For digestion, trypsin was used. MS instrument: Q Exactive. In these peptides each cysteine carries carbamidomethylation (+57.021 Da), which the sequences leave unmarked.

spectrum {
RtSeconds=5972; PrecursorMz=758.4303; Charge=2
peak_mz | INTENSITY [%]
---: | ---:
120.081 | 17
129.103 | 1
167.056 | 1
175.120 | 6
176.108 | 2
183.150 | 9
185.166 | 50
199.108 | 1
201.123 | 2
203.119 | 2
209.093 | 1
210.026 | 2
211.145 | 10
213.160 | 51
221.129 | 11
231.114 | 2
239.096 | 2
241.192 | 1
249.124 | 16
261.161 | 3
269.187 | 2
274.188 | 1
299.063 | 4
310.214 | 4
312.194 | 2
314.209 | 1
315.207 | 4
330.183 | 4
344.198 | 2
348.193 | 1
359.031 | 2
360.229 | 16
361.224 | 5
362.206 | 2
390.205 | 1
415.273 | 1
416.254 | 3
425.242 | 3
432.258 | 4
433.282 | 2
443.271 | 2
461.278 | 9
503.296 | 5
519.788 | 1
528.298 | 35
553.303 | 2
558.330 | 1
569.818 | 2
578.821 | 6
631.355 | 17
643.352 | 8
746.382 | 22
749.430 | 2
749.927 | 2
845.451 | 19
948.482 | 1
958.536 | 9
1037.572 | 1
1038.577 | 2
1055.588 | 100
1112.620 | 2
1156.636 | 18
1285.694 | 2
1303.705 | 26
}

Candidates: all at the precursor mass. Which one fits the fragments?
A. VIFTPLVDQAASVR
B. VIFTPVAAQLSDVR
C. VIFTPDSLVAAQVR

VIFTPLVDQAASVR, candidate A. Count of matched b and y ions: 18 for A, 12 for B and 12 for C.

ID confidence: high, 99%
Peaks accounted for:
| m/z | ion |
|---|---|
| 120.081 | immonium F |
| 175.120 | y1 |
| 183.150 | internal PL-CO |
| 185.166 | a2 |
| 199.108 | internal TP |
| 211.145 | internal PL |
| 213.160 | b2 |
| 221.129 | internal FT-CO |
| 231.114 | internal FT-H2O |
| 249.124 | internal FT |
| 261.161 | internal IF |
| 274.188 | y2 |
| 310.214 | internal PLV |
| 312.194 | internal TPL |
| 344.198 | y3-NH3 |
| 360.229 | b3 |
| 361.224 | y3 |
| 362.206 | internal IFT |
| 425.242 | internal PLVD |
| 432.258 | y4 |
| 433.282 | a4 |
| 443.271 | b4-H2O |
| 461.278 | b4 |
| 503.296 | y5 |
| 519.788 | y10-NH3²⁺ |
| 528.298 | y10²⁺ |
| 553.303 | internal PLVDQ |
| 558.330 | b5 |
| 569.818 | y11-H2O²⁺ |
| 578.821 | y11²⁺ |
| 631.355 | y6 |
| 643.352 | y12-H2O²⁺ |
| 746.382 | y7 |
| 749.430 | precursor-H2O²⁺ |
| 749.927 | precursor-NH3²⁺ |
| 845.451 | y8 |
| 958.536 | y9 |
| 1037.572 | y10-H2O |
| 1055.588 | y10 |
| 1156.636 | y11 |
| 1285.694 | y12-H2O |
| 1303.705 | y12 |